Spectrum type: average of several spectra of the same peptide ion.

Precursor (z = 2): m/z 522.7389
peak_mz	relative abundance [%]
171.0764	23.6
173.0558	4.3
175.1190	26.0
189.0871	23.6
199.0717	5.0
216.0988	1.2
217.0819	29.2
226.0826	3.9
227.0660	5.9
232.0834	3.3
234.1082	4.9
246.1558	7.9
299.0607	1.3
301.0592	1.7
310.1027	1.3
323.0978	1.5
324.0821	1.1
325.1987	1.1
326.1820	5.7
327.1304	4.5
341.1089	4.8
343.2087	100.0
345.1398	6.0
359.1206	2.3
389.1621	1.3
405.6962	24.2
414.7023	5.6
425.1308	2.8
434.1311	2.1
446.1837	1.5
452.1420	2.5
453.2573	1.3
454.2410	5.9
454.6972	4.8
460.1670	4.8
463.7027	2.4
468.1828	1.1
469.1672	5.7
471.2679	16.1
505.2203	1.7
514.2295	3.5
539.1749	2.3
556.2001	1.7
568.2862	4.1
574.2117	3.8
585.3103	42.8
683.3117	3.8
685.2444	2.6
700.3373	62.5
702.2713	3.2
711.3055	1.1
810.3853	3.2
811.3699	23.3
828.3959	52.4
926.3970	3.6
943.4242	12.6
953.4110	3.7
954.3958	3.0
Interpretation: TDQDNQPAR [0.99]
PTMs: none | Elemental formula: C40H65N15O18 | Calculated monoisotopic mass: 1043.4632 Da | Intensity explained: 84% | Bonds covered: 8 of 8 | Source protein: Bifunctional aldehyde-alcohol dehydrogenase AdhE (adhE, P0A9Q7) | Organism: Escherichia coli
Assigned peaks:
- y3, 343.2087
- y6, 700.3373
- y7, 828.3959
- y5, 585.3103
- b2, 217.0819
- y1, 175.1190
- y7-18(2+), 405.6962
- a2, 189.0871
- y7-17, 811.3699
- y4, 471.2679
- y8, 943.4242
- y2, 246.1558
- b3, 345.1398
- y4-17, 454.2410
- y3-17, 326.1820
- y7(2+), 414.7023
- b2-18, 199.0717
- b4, 460.1670
- b3-18, 327.1304
- y5-17, 568.2862
- b5, 574.2117
- y6-17, 683.3117
- y8-17, 926.3970
- p-17(2+), 514.2295
- y7-18, 810.3853
- b6, 702.2713
- b6-17, 685.2444
- y8-17(2+), 463.7027
- int. DQD, 359.1206
- b5-18, 556.2001
- y4-18, 453.2573
- y3-18, 325.1987

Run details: The biological material was derived from Escherichia coli. Fragmentation = HCD.